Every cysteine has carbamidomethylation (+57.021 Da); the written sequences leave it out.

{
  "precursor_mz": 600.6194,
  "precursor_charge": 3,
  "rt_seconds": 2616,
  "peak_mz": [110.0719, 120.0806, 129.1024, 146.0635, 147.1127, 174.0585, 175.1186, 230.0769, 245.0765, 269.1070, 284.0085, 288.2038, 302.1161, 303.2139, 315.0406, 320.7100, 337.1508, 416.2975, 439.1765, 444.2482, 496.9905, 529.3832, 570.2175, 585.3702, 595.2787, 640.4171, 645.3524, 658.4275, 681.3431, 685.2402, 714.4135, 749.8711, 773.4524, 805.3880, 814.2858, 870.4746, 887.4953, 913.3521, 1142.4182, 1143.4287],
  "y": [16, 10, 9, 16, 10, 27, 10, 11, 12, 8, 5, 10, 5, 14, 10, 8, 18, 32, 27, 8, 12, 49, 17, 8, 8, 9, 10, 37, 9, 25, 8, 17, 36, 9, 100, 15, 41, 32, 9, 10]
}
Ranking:
1) [Acetyl]-MQHMDEVNDELIRK | 0.99
Modified residues: acetylation on the N-terminus; Explained intensity: 85%; Taxon: Homo sapiens; Observed mass: 1798.836 Da
Explained peaks:
y1: 147.1127
y2: 303.2139
y3: 416.2975
y4: 529.3832
y5: 658.4275
y6: 773.4524
y7: 887.4953
y7++: 444.2482
y11++: 681.3431
y12++: 749.8711
b1: 174.0585
b2: 302.1161
b3: 439.1765
b4: 570.2175
b5: 685.2402
b6: 814.2858
b7: 913.3521
b9: 1142.4182
y1-H2O: 129.1024
y5-H2O: 640.4171
y5-H2O++: 320.7100
y7-NH3: 870.4746
y13-NH3++: 805.3880
a1: 146.0635
internal-ND: 230.0769
internal-DE: 245.0765
internal-HM: 269.1070
imm(H): 110.0719
b9 iso1: 1143.4287

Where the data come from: The sample originates from Homo sapiens. The data were collected using HCD fragmentation.